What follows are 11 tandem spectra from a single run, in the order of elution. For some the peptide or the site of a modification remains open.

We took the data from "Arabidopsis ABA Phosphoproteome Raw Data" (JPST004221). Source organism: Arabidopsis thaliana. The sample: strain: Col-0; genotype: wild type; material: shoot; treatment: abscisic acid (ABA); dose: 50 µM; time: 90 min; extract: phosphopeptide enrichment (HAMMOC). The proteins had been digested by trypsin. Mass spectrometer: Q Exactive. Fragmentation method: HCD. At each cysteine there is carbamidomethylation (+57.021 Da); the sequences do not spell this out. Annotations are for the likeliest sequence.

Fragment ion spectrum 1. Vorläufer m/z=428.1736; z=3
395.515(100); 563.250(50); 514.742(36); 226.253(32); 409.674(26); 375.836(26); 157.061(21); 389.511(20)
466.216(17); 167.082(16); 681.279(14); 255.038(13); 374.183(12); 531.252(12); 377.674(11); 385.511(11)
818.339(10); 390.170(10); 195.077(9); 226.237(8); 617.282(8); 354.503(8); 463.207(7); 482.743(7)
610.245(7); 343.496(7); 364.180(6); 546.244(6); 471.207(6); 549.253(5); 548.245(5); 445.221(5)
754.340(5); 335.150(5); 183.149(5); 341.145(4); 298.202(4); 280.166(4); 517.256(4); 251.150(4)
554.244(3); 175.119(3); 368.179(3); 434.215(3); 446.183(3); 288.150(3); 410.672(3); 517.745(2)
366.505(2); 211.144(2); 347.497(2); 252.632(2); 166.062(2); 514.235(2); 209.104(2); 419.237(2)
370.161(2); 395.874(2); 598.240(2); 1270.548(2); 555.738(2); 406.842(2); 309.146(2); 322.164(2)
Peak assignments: 175.12 [y1 +R], 335.15 [y2 +C], 463.21 [y3 +Q], 610.25 [y4 +M[Oxidation]], 681.28 [y5 +A], 341.15 [y5^2+], 818.34 [y6 +H], 409.67 [y6^2+], 466.22 [y7^2+ +I], 514.74 [y8^2+ +P], 343.50 [y8^3+], 598.24 [y9^2+ +S[Phospho]], 255.04 [b2 +SS[Phospho]], 446.18 [y3-17], 546.24 [y4-64], 617.28 [y5-64], 309.15 [y5-64^2+], 754.34 [y6-64], 377.67 [y6-64^2+], 434.22 [y7-64^2+], 482.74 [y8-64^2+], 549.25 [y9-98^2+], 157.06 [b2-98], 252.63 [b5-98^2+], 288.15 [b6-98^2+], 395.52 [p-98^3+], 406.84 [p-64^3+], 183.15 [int(PI-28)], 209.10 [int(HA)], 211.14 [int(PI)], 251.15 [int(IH)], 419.24 [int(PIHA)]
Assignment: SS[Phospho]PIHAM[Oxidation]QCR (very high)
Explained intensity: 56%
Neutral mass: 1281.499 Da
Order taken from the database: none

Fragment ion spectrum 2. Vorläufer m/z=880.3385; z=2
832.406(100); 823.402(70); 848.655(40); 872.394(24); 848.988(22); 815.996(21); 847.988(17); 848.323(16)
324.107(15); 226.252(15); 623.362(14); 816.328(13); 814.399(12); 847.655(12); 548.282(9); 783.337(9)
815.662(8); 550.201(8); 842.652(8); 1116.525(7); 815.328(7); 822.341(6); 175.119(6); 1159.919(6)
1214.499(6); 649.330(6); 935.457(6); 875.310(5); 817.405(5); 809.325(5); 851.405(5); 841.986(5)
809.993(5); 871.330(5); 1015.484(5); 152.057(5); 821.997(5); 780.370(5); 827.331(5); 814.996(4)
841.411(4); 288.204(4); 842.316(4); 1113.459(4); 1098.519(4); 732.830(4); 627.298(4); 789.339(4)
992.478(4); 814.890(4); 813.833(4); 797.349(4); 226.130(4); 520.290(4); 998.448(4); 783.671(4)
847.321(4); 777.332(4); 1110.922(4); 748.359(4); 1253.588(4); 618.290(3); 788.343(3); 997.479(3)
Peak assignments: 175.12 [y1 +R], 780.37 [y7], 851.41 [y8 +A], 998.45 [y9 +M[Oxidation]], 871.33 [p-18^2+]
Assignment: QDSS[Phospho]TYM[Oxidation]ASM[Oxidation]SGVQR (low); else QDSST[Phospho]YM[Oxidation]ASM[Oxidation]SGVQR (very low); else QDSSTY[Phospho]M[Oxidation]ASM[Oxidation]SGVQR (very low); else QDS[Phospho]STYM[Oxidation]ASM[Oxidation]SGVQR (very low)
These differ only in where the modification sits.
Neutral mass: 1758.662 Da

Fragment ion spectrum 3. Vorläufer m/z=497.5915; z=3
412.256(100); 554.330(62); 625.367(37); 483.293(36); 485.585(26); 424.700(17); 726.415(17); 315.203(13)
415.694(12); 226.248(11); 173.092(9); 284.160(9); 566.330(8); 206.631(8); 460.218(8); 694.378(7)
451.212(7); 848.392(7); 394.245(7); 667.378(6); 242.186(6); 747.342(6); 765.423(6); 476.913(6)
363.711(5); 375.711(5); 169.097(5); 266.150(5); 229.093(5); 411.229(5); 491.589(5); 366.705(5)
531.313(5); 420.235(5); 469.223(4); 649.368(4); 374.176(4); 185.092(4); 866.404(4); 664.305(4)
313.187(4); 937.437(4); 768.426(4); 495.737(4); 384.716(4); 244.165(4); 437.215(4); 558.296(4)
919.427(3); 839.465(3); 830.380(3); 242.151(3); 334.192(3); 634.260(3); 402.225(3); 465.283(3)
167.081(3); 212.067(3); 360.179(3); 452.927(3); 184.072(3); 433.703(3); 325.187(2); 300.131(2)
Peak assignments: 315.20 [y3 +PAK], 412.26 [y4 +P], 206.63 [y4^2+], 483.29 [y5 +A], 242.15 [y5^2+], 554.33 [y6 +A], 625.37 [y7 +A], 313.19 [y7^2+], 726.42 [y8 +T], 363.71 [y8^2+], 242.19 [b2 +IK], 664.31 [b6], 866.40 [b8 +TT], 433.70 [b8^2+], 937.44 [b9 +A], 469.22 [b9^2+], 394.25 [y4-18], 566.33 [b6-98], 667.38 [b7-98], 747.34 [b7-18], 334.19 [b7-98^2+], 374.18 [b7-18^2+], 768.43 [b8-98], 848.39 [b8-18], 384.72 [b8-98^2+], 424.70 [b8-18^2+], 839.47 [b9-98], 919.43 [b9-18], 420.24 [b9-98^2+], 460.22 [b9-18^2+], 495.74 [b10-18^2+], 491.59 [p-18^3+], 167.08 [int(PS-18)], 169.10 [int(AP)], 173.09 [int(AT)], 185.09 [int(PS)], 266.15 [int(APP)]
Assignment: IKS[Phospho]PSATTAAAPPAK (moderate); else IKSPS[Phospho]ATTAAAPPAK (very low)
These differ only in where the modification sits.
Neutral mass: 1489.753 Da

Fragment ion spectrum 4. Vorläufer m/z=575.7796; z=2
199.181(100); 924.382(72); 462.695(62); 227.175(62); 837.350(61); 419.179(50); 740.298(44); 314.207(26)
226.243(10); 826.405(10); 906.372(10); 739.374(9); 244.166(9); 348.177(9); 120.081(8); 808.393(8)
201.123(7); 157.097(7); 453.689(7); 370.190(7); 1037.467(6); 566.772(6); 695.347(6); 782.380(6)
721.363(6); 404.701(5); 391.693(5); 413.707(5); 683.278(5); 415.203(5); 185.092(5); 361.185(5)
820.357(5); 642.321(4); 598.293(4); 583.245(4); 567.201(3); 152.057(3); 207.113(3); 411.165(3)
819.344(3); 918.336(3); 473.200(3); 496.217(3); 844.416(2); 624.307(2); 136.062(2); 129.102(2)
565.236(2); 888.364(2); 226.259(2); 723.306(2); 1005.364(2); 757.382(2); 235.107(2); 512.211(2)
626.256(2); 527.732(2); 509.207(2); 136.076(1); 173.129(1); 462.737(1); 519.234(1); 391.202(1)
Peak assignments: 244.17 [y2 +PK], 411.17 [y3 +S[Phospho]], 512.21 [y4 +T], 626.26 [y5 +N], 683.28 [y6 +G], 740.30 [y7 +G], 837.35 [y8 +P], 419.18 [y8^2+], 924.38 [y9 +S], 462.70 [y9^2+], 1037.47 [y10 +I], 519.23 [y10^2+], 227.18 [b2 +II], 314.21 [b3 +S], 129.10 [y1-18], 642.32 [y7-98], 739.37 [y8-98], 819.34 [y8-18], 370.19 [y8-98^2+], 826.41 [y9-98], 906.37 [y9-18], 413.71 [y9-98^2+], 453.69 [y9-18^2+], 199.18 [a2], 566.77 [p-18^2+], 157.10 [int(SP-28)], 173.13 [int(IS-28)], 185.09 [int(SP)], 201.12 [int(IS)]
Assignment: IISPGGNTS[Phospho]PK (very high)
Explained intensity: 82%
Neutral mass: 1149.545 Da
Order taken from the database: P10-K11

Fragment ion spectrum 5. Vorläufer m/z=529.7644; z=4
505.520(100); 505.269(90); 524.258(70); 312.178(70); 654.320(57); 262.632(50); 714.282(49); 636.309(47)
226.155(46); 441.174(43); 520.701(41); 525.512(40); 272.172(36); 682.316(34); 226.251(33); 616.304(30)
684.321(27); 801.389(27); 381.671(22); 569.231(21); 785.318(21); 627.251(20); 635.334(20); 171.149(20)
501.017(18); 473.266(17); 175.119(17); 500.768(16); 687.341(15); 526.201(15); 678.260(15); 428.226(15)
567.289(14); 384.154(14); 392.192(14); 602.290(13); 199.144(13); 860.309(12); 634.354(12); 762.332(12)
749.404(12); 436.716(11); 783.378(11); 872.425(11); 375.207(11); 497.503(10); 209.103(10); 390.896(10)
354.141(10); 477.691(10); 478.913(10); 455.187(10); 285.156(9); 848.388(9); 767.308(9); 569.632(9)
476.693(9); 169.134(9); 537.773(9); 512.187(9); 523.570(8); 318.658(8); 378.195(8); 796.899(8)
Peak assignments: 175.12 [y1 +R], 312.18 [y2 +H], 524.26 [y4 +PD], 262.63 [y4^2+], 749.40 [y6 +PK], 375.21 [y6^2+], 473.27 [y8^2+ +PV], 390.90 [y10^3+ +PK], 478.91 [y12^3+ +PS[Phospho]], 497.50 [y17^4+], 354.14 [b3 +[Acetyl]-SSH], 455.19 [b4 +T], 569.23 [b5 +N], 682.32 [b6 +L], 684.32 [b12^2+], 796.90 [b14^2+ +PK], 602.29 [b16^3+ +PD], 381.67 [b7-17^2+], 848.39 [b8-98], 654.32 [a6], 505.27 [p-98^4+], 525.51 [p-17^4+], 226.16 [int(PK)], 634.35 [int(PVPKPD)], 505.52 [p-98^4+ isotope]
Assignment: [Acetyl]-SSHTNLPS[Phospho]PKPVPKPDHR (very high)
Explained intensity: 53%
Neutral mass: 2115.028 Da
Order taken from the database: S2-H3, P7-S8, P9-K10, P11-V12, P13-K14, P15-D16

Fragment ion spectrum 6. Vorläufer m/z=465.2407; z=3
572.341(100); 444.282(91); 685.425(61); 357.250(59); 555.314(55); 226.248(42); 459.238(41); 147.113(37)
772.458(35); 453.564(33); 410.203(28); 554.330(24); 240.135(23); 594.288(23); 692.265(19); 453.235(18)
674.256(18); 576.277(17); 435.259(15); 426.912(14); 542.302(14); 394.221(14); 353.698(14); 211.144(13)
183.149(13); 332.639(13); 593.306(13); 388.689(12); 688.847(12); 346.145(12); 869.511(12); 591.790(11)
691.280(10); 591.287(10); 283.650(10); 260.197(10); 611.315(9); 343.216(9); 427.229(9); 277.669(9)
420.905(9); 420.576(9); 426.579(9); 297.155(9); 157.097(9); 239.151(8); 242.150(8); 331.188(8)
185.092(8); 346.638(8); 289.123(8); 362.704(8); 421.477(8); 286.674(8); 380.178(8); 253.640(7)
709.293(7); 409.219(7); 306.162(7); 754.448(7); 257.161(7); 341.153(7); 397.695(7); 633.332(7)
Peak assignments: 147.11 [y1 +K], 260.20 [y2 +L], 357.25 [y3 +P], 444.28 [y4 +S], 572.34 [y5 +Q], 286.67 [y5^2+], 685.43 [y6 +L], 343.22 [y6^2+], 772.46 [y7 +S], 869.51 [y8 +P], 435.26 [y8^2+], 633.33 [y11^2+ +KTS[Phospho]], 257.16 [b2 +QK], 709.29 [b6], 554.33 [y5-18], 555.31 [y5-17], 277.67 [y5-18^2+], 754.45 [y7-18], 239.15 [b2-18], 240.14 [b2-17], 427.23 [b4-98], 611.32 [b6-98], 691.28 [b6-18], 692.27 [b6-17], 306.16 [b6-98^2+], 346.15 [b6-18^2+], 346.64 [b6-17^2+], 362.70 [b7-98^2+], 459.24 [p-18^3+], 157.10 [int(PS-28)], 183.15 [int(PL-28)], 185.09 [int(PS)], 211.14 [int(PL)], 242.15 [int(LQ)]
Assignment: QKTS[Phospho]PSLQSPLK (moderate); else QKT[Phospho]SPSLQSPLK (very low)
These differ only in where the modification sits.
Neutral mass: 1392.700 Da

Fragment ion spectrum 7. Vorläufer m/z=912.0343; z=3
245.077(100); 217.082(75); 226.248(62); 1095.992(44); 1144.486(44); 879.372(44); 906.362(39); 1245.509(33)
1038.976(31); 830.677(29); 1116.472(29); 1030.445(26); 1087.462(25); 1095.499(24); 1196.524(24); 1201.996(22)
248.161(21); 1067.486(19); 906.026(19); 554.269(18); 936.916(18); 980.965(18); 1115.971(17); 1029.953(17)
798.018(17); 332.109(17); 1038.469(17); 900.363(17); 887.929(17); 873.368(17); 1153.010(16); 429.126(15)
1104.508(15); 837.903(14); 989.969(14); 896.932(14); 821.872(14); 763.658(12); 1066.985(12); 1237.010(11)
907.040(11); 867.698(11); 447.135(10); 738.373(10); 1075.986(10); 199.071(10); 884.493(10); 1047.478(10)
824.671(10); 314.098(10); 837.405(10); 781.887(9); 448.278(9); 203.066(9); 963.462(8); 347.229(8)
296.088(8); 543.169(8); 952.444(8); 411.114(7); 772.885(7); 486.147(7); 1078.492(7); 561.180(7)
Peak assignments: 248.16 [y2 +TK], 347.23 [y3 +V], 448.28 [y4 +T], 963.46 [y8], 1078.49 [y9 +D], 738.37 [y12^2+ +QRL], 821.87 [y13^2+ +S[Phospho]], 936.92 [y15^2+ +TE], 1029.95 [y17^2+ +GE], 1087.46 [y18^2+ +D], 1115.97 [y19^2+ +G], 1144.49 [y20^2+ +G], 1202.00 [y21^2+ +D], 1245.51 [y22^2+ +S], 830.68 [y22^3+], 245.08 [b2 +DE], 332.11 [b3 +S], 447.14 [b4 +D], 561.18 [b6 +GG], 772.89 [y13-98^2+], 837.41 [y14-98^2+], 887.93 [y15-98^2+], 952.44 [y16-98^2+], 980.97 [y17-98^2+], 1038.47 [y18-98^2+], 1066.99 [y19-98^2+], 1095.50 [y20-98^2+], 1153.01 [y21-98^2+], 1196.52 [y22-98^2+], 1237.01 [y22-17^2+], 314.10 [b3-18], 429.13 [b4-18], 486.15 [b5-18], 543.17 [b6-18], 217.08 [a2], 879.37 [p-98^3+], 906.03 [p-18^3+], 906.36 [p-17^3+], 203.07 [int(SD)], 837.90 [y14-98^2+ isotope], 1038.98 [y18-98^2+ isotope], 1067.49 [y19-98^2+ isotope], 1095.99 [y20-98^2+ isotope], 1116.47 [y19^2+ isotope]
Assignment: DESDGGDGETES[Phospho]QRLDEEEQTVTK (very high)
Explained intensity: 75%
Neutral mass: 2733.081 Da
Order taken from the database: D1-E2, G8-E9, T10-E11, Q13-L15, E17-Q20, T23-K24

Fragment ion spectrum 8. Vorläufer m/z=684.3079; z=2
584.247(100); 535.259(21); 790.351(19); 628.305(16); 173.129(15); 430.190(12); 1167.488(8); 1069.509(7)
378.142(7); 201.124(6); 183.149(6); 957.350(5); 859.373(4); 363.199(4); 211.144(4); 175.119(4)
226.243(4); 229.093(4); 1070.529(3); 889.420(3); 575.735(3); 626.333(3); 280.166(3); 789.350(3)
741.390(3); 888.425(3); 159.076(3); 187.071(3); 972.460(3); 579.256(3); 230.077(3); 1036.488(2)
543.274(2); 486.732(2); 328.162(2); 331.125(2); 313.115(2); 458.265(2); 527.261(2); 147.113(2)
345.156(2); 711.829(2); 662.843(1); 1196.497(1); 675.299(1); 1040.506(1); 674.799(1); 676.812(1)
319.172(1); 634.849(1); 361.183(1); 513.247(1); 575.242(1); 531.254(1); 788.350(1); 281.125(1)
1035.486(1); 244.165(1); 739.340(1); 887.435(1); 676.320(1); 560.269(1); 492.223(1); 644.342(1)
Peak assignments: 175.12 [y1 +R], 361.18 [y3 +AD], 492.22 [y4 +M], 579.26 [y5 +S], 790.35 [y7 +PN], 957.35 [y8 +S[Phospho]], 1167.49 [y10 +PL], 584.25 [y10^2+], 201.12 [b2 +TV], 789.35 [b7], 430.19 [y8-98^2+], 972.46 [y9-98], 486.73 [y9-98^2+], 1069.51 [y10-98], 535.26 [y10-98^2+], 575.24 [y10-18^2+], 575.74 [y10-17^2+], 280.17 [b3-18], 173.13 [a2], 159.08 [int(AD-28)], 183.15 [int(PL-28)], 187.07 [int(AD)], 211.14 [int(PL)], 378.14 [int(PLS[Phospho])]
Assignment: TVPLS[Phospho]PNSMADR (very high)
Explained intensity: 72%
Neutral mass: 1366.601 Da
Order taken from the database: T1-V2, P3-L4, P6-N7, A10-D11

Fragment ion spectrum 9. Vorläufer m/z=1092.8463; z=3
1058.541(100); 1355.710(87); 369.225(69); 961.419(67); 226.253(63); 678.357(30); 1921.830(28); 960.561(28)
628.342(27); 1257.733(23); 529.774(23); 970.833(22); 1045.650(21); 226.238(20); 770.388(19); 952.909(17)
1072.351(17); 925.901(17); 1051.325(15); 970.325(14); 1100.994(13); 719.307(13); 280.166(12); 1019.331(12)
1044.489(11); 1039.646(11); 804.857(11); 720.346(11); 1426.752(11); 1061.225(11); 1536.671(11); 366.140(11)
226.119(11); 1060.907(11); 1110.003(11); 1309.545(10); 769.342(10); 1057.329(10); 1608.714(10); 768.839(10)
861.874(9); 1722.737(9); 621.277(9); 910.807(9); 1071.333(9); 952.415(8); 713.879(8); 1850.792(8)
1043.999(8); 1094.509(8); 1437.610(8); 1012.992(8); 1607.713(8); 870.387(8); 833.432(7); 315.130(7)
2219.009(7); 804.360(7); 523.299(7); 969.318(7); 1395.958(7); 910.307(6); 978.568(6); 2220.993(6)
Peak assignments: 369.23 [y3 +PPR], 621.28 [y5 +AT[Phospho]], 720.35 [y6 +V], 833.43 [y7 +I], 1058.54 [y9 +PQ], 529.77 [y9^2+], 1355.71 [y12 +PTV], 678.36 [y12^2+], 1426.75 [y13 +A], 713.88 [y13^2+], 1309.55 [b12], 1437.61 [b13 +Q], 719.31 [b13^2+], 1536.67 [b14 +V], 768.84 [b14^2+], 1607.71 [b15 +A], 804.36 [b15^2+], 1722.74 [b16 +D], 861.87 [b16^2+], 1850.79 [b17 +Q], 925.90 [b17^2+], 1921.83 [b18 +A], 961.42 [b18^2+], 2219.01 [b21 +PTV], 1110.00 [b21^2+], 523.30 [y5-98], 960.56 [y9-98], 1257.73 [y12-98], 952.42 [b18-18^2+], 952.91 [b18-17^2+], 1100.99 [b21-18^2+], 226.12 [int(PQ)], 315.13 [int(ADQ)], 769.34 [b14^2+ isotope], 804.86 [b15^2+ isotope], 1608.71 [b15 isotope]
Assignment: DGVTQNEHQGDQQVADQAPTVPQIVAT[Phospho]PPR (high)
Explained intensity: 65%
Neutral mass: 3275.517 Da
Order taken from the database: D1-Q12, P19-V21, P22-Q23, A26-T27, P28-R30

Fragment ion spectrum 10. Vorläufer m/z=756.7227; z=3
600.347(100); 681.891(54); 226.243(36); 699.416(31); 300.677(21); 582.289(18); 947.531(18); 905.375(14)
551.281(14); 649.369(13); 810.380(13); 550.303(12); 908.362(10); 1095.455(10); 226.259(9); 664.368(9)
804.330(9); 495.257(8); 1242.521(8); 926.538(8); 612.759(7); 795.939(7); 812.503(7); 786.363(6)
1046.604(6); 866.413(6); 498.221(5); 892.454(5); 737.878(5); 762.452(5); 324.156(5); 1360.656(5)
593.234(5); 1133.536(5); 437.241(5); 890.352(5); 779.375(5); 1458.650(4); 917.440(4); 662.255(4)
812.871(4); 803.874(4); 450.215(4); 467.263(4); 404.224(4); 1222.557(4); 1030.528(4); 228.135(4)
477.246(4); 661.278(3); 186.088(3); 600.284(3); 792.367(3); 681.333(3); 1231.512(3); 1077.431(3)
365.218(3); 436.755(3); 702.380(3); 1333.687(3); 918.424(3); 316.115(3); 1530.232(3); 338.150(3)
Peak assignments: 365.22 [y3 +FAK], 550.30 [y5 +GQ], 649.37 [y6 +V], 762.45 [y7 +L], 947.53 [y9 +GQ], 1046.60 [y10 +V], 702.38 [y15^2+], 316.12 [b3 +EGE], 1222.56 [b13], 437.24 [y8-17^2+], 498.22 [b5-18], 661.28 [b6-18], 918.42 [b9-18], 1360.66 [b15-18]
Assignment: EGETVYVSAASGAVGQLVGQFAK (high)
Explained intensity: 15%
Neutral mass: 2267.146 Da
Order taken from the database: E1-E3, T4-S8, A9-A13, G15-Q16, G19-Q20, F21-K23

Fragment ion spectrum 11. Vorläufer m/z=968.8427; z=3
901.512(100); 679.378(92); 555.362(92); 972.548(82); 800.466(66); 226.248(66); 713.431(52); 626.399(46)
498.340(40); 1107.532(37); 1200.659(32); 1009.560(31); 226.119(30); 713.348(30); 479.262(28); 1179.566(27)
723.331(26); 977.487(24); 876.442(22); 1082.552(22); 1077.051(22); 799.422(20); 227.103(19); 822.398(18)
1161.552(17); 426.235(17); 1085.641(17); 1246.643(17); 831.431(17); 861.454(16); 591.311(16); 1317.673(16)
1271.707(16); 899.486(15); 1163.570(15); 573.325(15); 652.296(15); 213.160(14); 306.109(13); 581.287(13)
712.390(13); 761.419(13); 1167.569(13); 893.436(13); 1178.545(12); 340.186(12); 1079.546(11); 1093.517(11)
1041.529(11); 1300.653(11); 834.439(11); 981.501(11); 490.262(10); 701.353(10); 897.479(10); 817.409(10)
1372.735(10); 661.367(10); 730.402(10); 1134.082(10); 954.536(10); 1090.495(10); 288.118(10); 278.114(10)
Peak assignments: 498.34 [y4], 555.36 [y5 +G], 626.40 [y6 +A], 713.43 [y7 +S], 800.47 [y8 +S], 901.51 [y9 +T], 972.55 [y10 +A], 1085.64 [y11 +L], 1200.66 [y12 +D], 1271.71 [y13 +A], 1372.74 [y14 +T], 899.49 [y18^2+], 213.16 [b2 +LV], 730.40 [b7], 1107.53 [b10 +S[Phospho]PL], 1317.67 [b12 +PL], 954.54 [y10-18], 1079.55 [y21-17^2+], 712.39 [b7-18], 799.42 [b8-98], 1009.56 [b10-98], 226.12 [int(AGP)], 288.12 [int(TAD)], 426.24 [int(PLSQ)]
Assignment: LVTESSLS[Phospho]PLPLSQTADLATSSAGPLLR (moderate); else LVTES[Phospho]SLSPLPLSQTADLATSSAGPLLR (very low); else LVTESS[Phospho]LSPLPLSQTADLATSSAGPLLR (very low)
These differ only in where the modification sits.
Neutral mass: 2903.506 Da